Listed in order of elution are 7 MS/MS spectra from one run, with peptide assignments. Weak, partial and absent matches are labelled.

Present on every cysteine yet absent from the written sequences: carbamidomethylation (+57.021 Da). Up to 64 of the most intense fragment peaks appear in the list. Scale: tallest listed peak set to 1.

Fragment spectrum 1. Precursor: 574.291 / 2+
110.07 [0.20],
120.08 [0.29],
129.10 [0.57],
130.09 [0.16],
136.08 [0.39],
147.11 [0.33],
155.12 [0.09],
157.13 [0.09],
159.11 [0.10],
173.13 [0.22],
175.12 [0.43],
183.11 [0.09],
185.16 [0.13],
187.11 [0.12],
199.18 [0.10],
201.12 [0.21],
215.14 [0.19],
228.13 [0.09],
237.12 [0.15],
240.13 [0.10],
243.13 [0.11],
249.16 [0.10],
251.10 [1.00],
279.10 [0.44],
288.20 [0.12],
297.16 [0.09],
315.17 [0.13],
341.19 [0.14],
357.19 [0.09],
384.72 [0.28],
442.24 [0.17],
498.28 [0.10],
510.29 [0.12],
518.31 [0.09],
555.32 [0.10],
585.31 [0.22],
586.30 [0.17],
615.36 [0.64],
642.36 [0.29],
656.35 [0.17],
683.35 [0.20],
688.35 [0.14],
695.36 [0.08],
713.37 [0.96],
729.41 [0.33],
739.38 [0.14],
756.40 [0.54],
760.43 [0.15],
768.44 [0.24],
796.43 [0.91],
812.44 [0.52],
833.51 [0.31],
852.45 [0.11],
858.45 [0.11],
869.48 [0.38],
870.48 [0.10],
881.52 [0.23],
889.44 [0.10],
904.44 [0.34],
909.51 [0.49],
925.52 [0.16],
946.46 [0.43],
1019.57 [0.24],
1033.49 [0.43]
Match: LSGCNPMVLR picked at isotope +1 (0.99)
Calculated mass: 1145.5685 Da
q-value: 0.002
Observed mass: 1146.567 Da (M+1 peak)
Explained peaks:
110.07 [0.20] [unassigned],
120.08 [0.29] [unassigned],
129.10 [0.57] [unassigned],
130.09 [0.16] [unassigned],
136.08 [0.39] [unassigned],
147.11 [0.33] [unassigned],
155.12 [0.09] [unassigned],
157.13 [0.09] [unassigned],
159.11 [0.10] [unassigned],
173.13 [0.22] [a2],
175.12 [0.43] [y1],
183.11 [0.09] [b2-H2O],
185.16 [0.13] [unassigned],
187.11 [0.12] [unassigned],
199.18 [0.10] [unassigned],
201.12 [0.21] [b2],
215.14 [0.19] [unassigned],
228.13 [0.09] [unassigned],
237.12 [0.15] [unassigned],
240.13 [0.10] [b3-H2O],
243.13 [0.11] [unassigned],
249.16 [0.10] [unassigned],
251.10 [1.00] [unassigned],
279.10 [0.44] [unassigned],
288.20 [0.12] [y2],
297.16 [0.09] [unassigned],
315.17 [0.13] [unassigned],
341.19 [0.14] [unassigned],
357.19 [0.09] [unassigned],
384.72 [0.28] [unassigned],
442.24 [0.17] [unassigned],
498.28 [0.10] [unassigned],
510.29 [0.12] [unassigned],
518.31 [0.09] [y4],
555.32 [0.10] [unassigned],
585.31 [0.22] [unassigned],
586.30 [0.17] [unassigned],
615.36 [0.64] [y5],
642.36 [0.29] [unassigned],
656.35 [0.17] [unassigned],
683.35 [0.20] [unassigned],
688.35 [0.14] [unassigned],
695.36 [0.08] [unassigned],
713.37 [0.96] [unassigned],
729.41 [0.33] [y6],
739.38 [0.14] [unassigned],
756.40 [0.54] [unassigned],
760.43 [0.15] [unassigned],
768.44 [0.24] [unassigned],
796.43 [0.91] [unassigned],
812.44 [0.52] [unassigned],
833.51 [0.31] [unassigned],
852.45 [0.11] [unassigned],
858.45 [0.11] [unassigned],
869.48 [0.38] [unassigned],
870.48 [0.10] [unassigned],
881.52 [0.23] [unassigned],
889.44 [0.10] [y7],
904.44 [0.34] [unassigned],
909.51 [0.49] [unassigned],
925.52 [0.16] [unassigned],
946.46 [0.43] [y8],
1019.57 [0.24] [unassigned],
1033.49 [0.43] [y9]

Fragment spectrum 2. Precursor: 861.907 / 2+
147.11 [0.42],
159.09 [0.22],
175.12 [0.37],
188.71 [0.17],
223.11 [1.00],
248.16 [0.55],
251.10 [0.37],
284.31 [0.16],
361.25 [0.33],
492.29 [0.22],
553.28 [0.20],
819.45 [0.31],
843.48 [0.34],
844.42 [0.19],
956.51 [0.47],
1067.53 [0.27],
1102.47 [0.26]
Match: SYSNWQHAQQMLTK picked at isotope +1 (0.99)
Calculated mass: 1720.7991 Da
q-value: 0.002
Observed mass: 1721.799 Da (M+1 peak)
Explained peaks:
147.11 [0.42] [y1],
159.09 [0.22] [W immonium],
175.12 [0.37] [unassigned],
188.71 [0.17] [unassigned],
223.11 [1.00] [a2],
248.16 [0.55] [y2],
251.10 [0.37] [b2],
284.31 [0.16] [unassigned],
361.25 [0.33] [y3],
492.29 [0.22] [y4],
553.28 [0.20] [unassigned],
819.45 [0.31] [y7],
843.48 [0.34] [unassigned],
844.42 [0.19] [unassigned],
956.51 [0.47] [unassigned],
1067.53 [0.27] [y9-NH3],
1102.47 [0.26] [b9]

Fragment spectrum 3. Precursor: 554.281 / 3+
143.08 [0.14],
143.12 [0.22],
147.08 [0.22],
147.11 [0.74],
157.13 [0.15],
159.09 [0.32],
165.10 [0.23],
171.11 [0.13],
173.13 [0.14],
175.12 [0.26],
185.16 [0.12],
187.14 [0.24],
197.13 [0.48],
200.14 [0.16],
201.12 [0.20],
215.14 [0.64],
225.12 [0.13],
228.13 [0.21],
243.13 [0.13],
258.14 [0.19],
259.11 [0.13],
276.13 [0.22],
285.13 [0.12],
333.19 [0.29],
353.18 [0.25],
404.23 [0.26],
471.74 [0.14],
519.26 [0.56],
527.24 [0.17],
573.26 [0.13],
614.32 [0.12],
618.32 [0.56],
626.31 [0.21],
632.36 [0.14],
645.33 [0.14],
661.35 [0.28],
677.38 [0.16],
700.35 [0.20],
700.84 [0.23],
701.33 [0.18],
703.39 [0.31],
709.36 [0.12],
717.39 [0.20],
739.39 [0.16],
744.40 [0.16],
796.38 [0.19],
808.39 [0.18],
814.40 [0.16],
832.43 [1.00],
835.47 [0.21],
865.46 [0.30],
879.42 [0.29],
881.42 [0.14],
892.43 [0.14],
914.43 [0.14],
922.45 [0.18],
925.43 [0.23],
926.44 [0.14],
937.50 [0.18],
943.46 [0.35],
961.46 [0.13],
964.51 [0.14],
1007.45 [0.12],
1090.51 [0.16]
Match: EIQAKEDEVVDAWK picked at isotope +1 (0.99)
Calculated mass: 1658.8152 Da
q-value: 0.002
Observed mass: 1659.821 Da (M+1 peak)
Explained peaks:
143.08 [0.14] [unassigned],
143.12 [0.22] [unassigned],
147.08 [0.22] [unassigned],
147.11 [0.74] [y1],
157.13 [0.15] [unassigned],
159.09 [0.32] [W immonium],
165.10 [0.23] [unassigned],
171.11 [0.13] [unassigned],
173.13 [0.14] [unassigned],
175.12 [0.26] [unassigned],
185.16 [0.12] [unassigned],
187.14 [0.24] [unassigned],
197.13 [0.48] [unassigned],
200.14 [0.16] [AK internal],
201.12 [0.20] [unassigned],
215.14 [0.64] [a2],
225.12 [0.13] [b2-H2O],
228.13 [0.21] [unassigned],
243.13 [0.13] [b2],
258.14 [0.19] [KE internal],
259.11 [0.13] [unassigned],
276.13 [0.22] [unassigned],
285.13 [0.12] [unassigned],
333.19 [0.29] [y2],
353.18 [0.25] [b3-H2O],
404.23 [0.26] [y3],
471.74 [0.14] [unassigned],
519.26 [0.56] [y4],
527.24 [0.17] [unassigned],
573.26 [0.13] [unassigned],
614.32 [0.12] [unassigned],
618.32 [0.56] [y5],
626.31 [0.21] [unassigned],
632.36 [0.14] [unassigned],
645.33 [0.14] [y11²⁺],
661.35 [0.28] [unassigned],
677.38 [0.16] [unassigned],
700.35 [0.20] [y12-H2O²⁺],
700.84 [0.23] [y12-NH3²⁺],
701.33 [0.18] [unassigned],
703.39 [0.31] [unassigned],
709.36 [0.12] [y12²⁺],
717.39 [0.20] [y6],
739.39 [0.16] [unassigned],
744.40 [0.16] [unassigned],
796.38 [0.19] [b7-H2O],
808.39 [0.18] [unassigned],
814.40 [0.16] [b7],
832.43 [1.00] [unassigned],
835.47 [0.21] [unassigned],
865.46 [0.30] [unassigned],
879.42 [0.29] [unassigned],
881.42 [0.14] [unassigned],
892.43 [0.14] [unassigned],
914.43 [0.14] [unassigned],
922.45 [0.18] [unassigned],
925.43 [0.23] [b8-H2O],
926.44 [0.14] [unassigned],
937.50 [0.18] [unassigned],
943.46 [0.35] [y8-H2O],
961.46 [0.13] [y8],
964.51 [0.14] [unassigned],
1007.45 [0.12] [unassigned],
1090.51 [0.16] [y9]

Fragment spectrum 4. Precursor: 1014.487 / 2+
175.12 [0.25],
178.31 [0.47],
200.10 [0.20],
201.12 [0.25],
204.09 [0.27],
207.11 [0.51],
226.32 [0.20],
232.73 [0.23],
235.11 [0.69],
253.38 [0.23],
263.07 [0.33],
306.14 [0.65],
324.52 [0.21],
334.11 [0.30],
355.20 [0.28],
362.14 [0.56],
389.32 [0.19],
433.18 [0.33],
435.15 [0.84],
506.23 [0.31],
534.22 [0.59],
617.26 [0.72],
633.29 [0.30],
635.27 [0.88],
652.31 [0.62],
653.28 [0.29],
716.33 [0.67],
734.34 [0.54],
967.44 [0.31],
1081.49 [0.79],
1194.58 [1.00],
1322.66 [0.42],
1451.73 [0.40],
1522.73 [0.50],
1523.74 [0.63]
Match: SFAAQ[Deamidated]AEKINSIDEYANR (0.90)
Calculated mass: 2026.9596 Da
Observed mass: 2026.959 Da
Explained peaks:
175.12 [0.25] [y1],
178.31 [0.47] [unassigned],
200.10 [0.20] [unassigned],
201.12 [0.25] [SI internal],
204.09 [0.27] [unassigned],
207.11 [0.51] [a2],
226.32 [0.20] [unassigned],
232.73 [0.23] [unassigned],
235.11 [0.69] [b2],
253.38 [0.23] [unassigned],
263.07 [0.33] [unassigned],
306.14 [0.65] [b3],
324.52 [0.21] [unassigned],
334.11 [0.30] [unassigned],
355.20 [0.28] [unassigned],
362.14 [0.56] [unassigned],
389.32 [0.19] [unassigned],
433.18 [0.33] [unassigned],
435.15 [0.84] [unassigned],
506.23 [0.31] [b5],
534.22 [0.59] [unassigned],
617.26 [0.72] [unassigned],
633.29 [0.30] [unassigned],
635.27 [0.88] [y5-NH3],
652.31 [0.62] [y5],
653.28 [0.29] [unassigned],
716.33 [0.67] [unassigned],
734.34 [0.54] [unassigned],
967.44 [0.31] [y8],
1081.49 [0.79] [y9],
1194.58 [1.00] [y10],
1322.66 [0.42] [y11],
1451.73 [0.40] [y12],
1522.73 [0.50] [y13],
1523.74 [0.63] [y13 M+1]

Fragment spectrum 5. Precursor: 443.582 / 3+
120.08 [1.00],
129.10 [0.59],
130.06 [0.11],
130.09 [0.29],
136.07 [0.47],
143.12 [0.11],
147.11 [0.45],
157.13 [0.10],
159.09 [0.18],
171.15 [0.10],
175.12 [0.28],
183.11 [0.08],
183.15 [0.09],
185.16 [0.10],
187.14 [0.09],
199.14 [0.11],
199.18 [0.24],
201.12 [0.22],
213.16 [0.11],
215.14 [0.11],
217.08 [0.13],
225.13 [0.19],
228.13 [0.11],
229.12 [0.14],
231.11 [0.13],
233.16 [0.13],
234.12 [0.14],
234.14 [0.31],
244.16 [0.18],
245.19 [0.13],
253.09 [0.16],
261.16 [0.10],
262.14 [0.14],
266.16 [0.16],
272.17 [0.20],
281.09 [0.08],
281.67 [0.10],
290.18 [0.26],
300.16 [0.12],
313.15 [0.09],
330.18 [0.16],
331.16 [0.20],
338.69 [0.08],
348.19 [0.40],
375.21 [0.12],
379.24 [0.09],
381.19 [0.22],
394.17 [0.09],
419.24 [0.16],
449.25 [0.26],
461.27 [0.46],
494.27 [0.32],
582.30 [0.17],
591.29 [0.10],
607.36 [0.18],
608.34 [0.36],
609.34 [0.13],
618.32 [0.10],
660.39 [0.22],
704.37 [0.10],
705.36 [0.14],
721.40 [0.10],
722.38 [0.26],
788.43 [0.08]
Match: KHQEVVILSM[Oxidation]K picked at isotope +1 (0.70); or KHQ[Deamidated]EVVILSM[Oxidation]K (0.20)
Deamidation and a 13C precursor both add about 1 Da.
Observed mass: 1327.724 Da (M+1 peak)
Explained peaks under the best match:
120.08 [1.00] [unassigned],
129.10 [0.59] [unassigned],
130.06 [0.11] [unassigned],
130.09 [0.29] [y1-NH3],
136.07 [0.47] [unassigned],
143.12 [0.11] [unassigned],
147.11 [0.45] [y1],
157.13 [0.10] [unassigned],
159.09 [0.18] [unassigned],
171.15 [0.10] [unassigned],
175.12 [0.28] [unassigned],
183.11 [0.08] [unassigned],
183.15 [0.09] [unassigned],
185.16 [0.10] [unassigned],
187.14 [0.09] [unassigned],
199.14 [0.11] [unassigned],
199.18 [0.24] [unassigned],
201.12 [0.22] [unassigned],
213.16 [0.11] [unassigned],
215.14 [0.11] [unassigned],
217.08 [0.13] [unassigned],
225.13 [0.19] [unassigned],
228.13 [0.11] [unassigned],
229.12 [0.14] [unassigned],
231.11 [0.13] [unassigned],
233.16 [0.13] [unassigned],
234.12 [0.14] [unassigned],
234.14 [0.31] [unassigned],
244.16 [0.18] [unassigned],
245.19 [0.13] [unassigned],
253.09 [0.16] [unassigned],
261.16 [0.10] [unassigned],
262.14 [0.14] [b4²⁺],
266.16 [0.16] [b2],
272.17 [0.20] [unassigned],
281.09 [0.08] [unassigned],
281.67 [0.10] [unassigned],
290.18 [0.26] [unassigned],
300.16 [0.12] [unassigned],
313.15 [0.09] [unassigned],
330.18 [0.16] [unassigned],
331.16 [0.20] [unassigned],
338.69 [0.08] [unassigned],
348.19 [0.40] [unassigned],
375.21 [0.12] [unassigned],
379.24 [0.09] [unassigned],
381.19 [0.22] [y3],
394.17 [0.09] [unassigned],
419.24 [0.16] [unassigned],
449.25 [0.26] [unassigned],
461.27 [0.46] [unassigned],
494.27 [0.32] [y4],
582.30 [0.17] [unassigned],
591.29 [0.10] [unassigned],
607.36 [0.18] [y5],
608.34 [0.36] [unassigned],
609.34 [0.13] [unassigned],
618.32 [0.10] [unassigned],
660.39 [0.22] [unassigned],
704.37 [0.10] [b6-NH3],
705.36 [0.14] [unassigned],
721.40 [0.10] [b6],
722.38 [0.26] [unassigned],
788.43 [0.08] [unassigned]

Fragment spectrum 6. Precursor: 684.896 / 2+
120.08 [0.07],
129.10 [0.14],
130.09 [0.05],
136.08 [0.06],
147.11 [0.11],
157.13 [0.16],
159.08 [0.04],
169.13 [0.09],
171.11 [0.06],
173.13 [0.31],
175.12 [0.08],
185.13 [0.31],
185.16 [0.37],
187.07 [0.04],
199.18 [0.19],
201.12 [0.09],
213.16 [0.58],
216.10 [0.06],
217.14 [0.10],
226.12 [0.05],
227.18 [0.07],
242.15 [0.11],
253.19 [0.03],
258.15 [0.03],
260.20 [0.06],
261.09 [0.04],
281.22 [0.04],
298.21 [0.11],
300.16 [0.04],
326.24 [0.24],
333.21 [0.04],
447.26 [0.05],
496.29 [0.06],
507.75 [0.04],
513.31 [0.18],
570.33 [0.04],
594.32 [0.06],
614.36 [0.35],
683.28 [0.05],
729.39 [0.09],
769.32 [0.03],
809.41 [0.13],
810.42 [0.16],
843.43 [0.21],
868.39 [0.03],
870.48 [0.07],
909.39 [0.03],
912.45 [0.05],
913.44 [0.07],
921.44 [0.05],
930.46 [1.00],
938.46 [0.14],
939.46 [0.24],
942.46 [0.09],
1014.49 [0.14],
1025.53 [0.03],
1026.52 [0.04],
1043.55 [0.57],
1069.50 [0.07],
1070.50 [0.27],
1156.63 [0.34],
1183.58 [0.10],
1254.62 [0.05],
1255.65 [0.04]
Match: LVIISNN[Deamidated]TPQLR (0.99)
Calculated mass: 1367.7773 Da
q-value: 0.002
Observed mass: 1367.777 Da
Explained peaks:
120.08 [0.07] [unassigned],
129.10 [0.14] [unassigned],
130.09 [0.05] [unassigned],
136.08 [0.06] [unassigned],
147.11 [0.11] [unassigned],
157.13 [0.16] [unassigned],
159.08 [0.04] [unassigned],
169.13 [0.09] [unassigned],
171.11 [0.06] [unassigned],
173.13 [0.31] [IS-CO internal],
175.12 [0.08] [y1],
185.13 [0.31] [unassigned],
185.16 [0.37] [a2],
187.07 [0.04] [unassigned],
199.18 [0.19] [II-CO internal],
201.12 [0.09] [IS internal],
213.16 [0.58] [b2],
216.10 [0.06] [unassigned],
217.14 [0.10] [unassigned],
226.12 [0.05] [PQ internal],
227.18 [0.07] [II internal],
242.15 [0.11] [QL internal],
253.19 [0.03] [unassigned],
258.15 [0.03] [unassigned],
260.20 [0.06] [unassigned],
261.09 [0.04] [unassigned],
281.22 [0.04] [unassigned],
298.21 [0.11] [unassigned],
300.16 [0.04] [unassigned],
326.24 [0.24] [b3],
333.21 [0.04] [unassigned],
447.26 [0.05] [unassigned],
496.29 [0.06] [y4-NH3],
507.75 [0.04] [unassigned],
513.31 [0.18] [y4],
570.33 [0.04] [unassigned],
594.32 [0.06] [unassigned],
614.36 [0.35] [y5],
683.28 [0.05] [unassigned],
729.39 [0.09] [y6],
769.32 [0.03] [unassigned],
809.41 [0.13] [unassigned],
810.42 [0.16] [unassigned],
843.43 [0.21] [y7],
868.39 [0.03] [unassigned],
870.48 [0.07] [unassigned],
909.39 [0.03] [unassigned],
912.45 [0.05] [y8-H2O],
913.44 [0.07] [y8-NH3],
921.44 [0.05] [unassigned],
930.46 [1.00] [y8],
938.46 [0.14] [unassigned],
939.46 [0.24] [unassigned],
942.46 [0.09] [unassigned],
1014.49 [0.14] [unassigned],
1025.53 [0.03] [unassigned],
1026.52 [0.04] [y9-NH3],
1043.55 [0.57] [y9],
1069.50 [0.07] [unassigned],
1070.50 [0.27] [unassigned],
1156.63 [0.34] [y10],
1183.58 [0.10] [unassigned],
1254.62 [0.05] [unassigned],
1255.65 [0.04] [unassigned]

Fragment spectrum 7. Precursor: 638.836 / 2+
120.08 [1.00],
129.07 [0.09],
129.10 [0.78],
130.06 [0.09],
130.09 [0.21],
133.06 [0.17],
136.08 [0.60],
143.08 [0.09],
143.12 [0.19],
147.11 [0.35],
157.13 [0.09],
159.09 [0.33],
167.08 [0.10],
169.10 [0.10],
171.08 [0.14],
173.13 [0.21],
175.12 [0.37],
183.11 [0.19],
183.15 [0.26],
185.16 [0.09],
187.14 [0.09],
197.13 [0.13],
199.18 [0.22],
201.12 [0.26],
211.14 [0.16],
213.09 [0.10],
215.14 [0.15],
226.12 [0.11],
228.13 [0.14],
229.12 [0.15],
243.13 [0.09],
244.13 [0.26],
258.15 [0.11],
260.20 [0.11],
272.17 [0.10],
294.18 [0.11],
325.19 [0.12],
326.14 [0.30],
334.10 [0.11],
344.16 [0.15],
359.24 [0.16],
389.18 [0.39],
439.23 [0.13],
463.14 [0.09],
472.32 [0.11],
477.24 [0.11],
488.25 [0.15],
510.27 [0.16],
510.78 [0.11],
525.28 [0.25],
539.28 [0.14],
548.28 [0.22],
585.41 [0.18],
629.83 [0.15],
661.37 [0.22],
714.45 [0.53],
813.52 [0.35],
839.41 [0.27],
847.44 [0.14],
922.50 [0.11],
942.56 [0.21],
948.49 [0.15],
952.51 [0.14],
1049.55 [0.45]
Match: ADM[Oxidation]EVELLALR picked at isotope +1 (0.99)
Calculated mass: 1274.6540 Da
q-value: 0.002
Observed mass: 1275.657 Da (M+1 peak)
Explained peaks:
120.08 [1.00] [unassigned],
129.07 [0.09] [unassigned],
129.10 [0.78] [unassigned],
130.06 [0.09] [unassigned],
130.09 [0.21] [unassigned],
133.06 [0.17] [unassigned],
136.08 [0.60] [unassigned],
143.08 [0.09] [unassigned],
143.12 [0.19] [unassigned],
147.11 [0.35] [unassigned],
157.13 [0.09] [unassigned],
159.09 [0.33] [unassigned],
167.08 [0.10] [unassigned],
169.10 [0.10] [unassigned],
171.08 [0.14] [unassigned],
173.13 [0.21] [unassigned],
175.12 [0.37] [y1],
183.11 [0.19] [unassigned],
183.15 [0.26] [unassigned],
185.16 [0.09] [unassigned],
187.14 [0.09] [unassigned],
197.13 [0.13] [unassigned],
199.18 [0.22] [unassigned],
201.12 [0.26] [unassigned],
211.14 [0.16] [unassigned],
213.09 [0.10] [unassigned],
215.14 [0.15] [unassigned],
226.12 [0.11] [unassigned],
228.13 [0.14] [unassigned],
229.12 [0.15] [unassigned],
243.13 [0.09] [unassigned],
244.13 [0.26] [unassigned],
258.15 [0.11] [unassigned],
260.20 [0.11] [unassigned],
272.17 [0.10] [unassigned],
294.18 [0.11] [unassigned],
325.19 [0.12] [unassigned],
326.14 [0.30] [unassigned],
334.10 [0.11] [b3],
344.16 [0.15] [unassigned],
359.24 [0.16] [y3],
389.18 [0.39] [unassigned],
439.23 [0.13] [unassigned],
463.14 [0.09] [b4],
472.32 [0.11] [y4],
477.24 [0.11] [unassigned],
488.25 [0.15] [unassigned],
510.27 [0.16] [unassigned],
510.78 [0.11] [unassigned],
525.28 [0.25] [unassigned],
539.28 [0.14] [unassigned],
548.28 [0.22] [unassigned],
585.41 [0.18] [y5],
629.83 [0.15] [precursor-NH3²⁺],
661.37 [0.22] [unassigned],
714.45 [0.53] [y6],
813.52 [0.35] [y7],
839.41 [0.27] [unassigned],
847.44 [0.14] [unassigned],
922.50 [0.11] [unassigned],
942.56 [0.21] [y8],
948.49 [0.15] [unassigned],
952.51 [0.14] [unassigned],
1049.55 [0.45] [unassigned]

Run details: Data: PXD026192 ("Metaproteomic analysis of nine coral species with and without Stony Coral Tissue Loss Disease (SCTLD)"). Experimental condition: organism: Dichocoenia stokesii; material: coral nubbin (tissue with skeleton). Digestion protease: trypsin. Recorded on Orbitrap Fusion Lumos.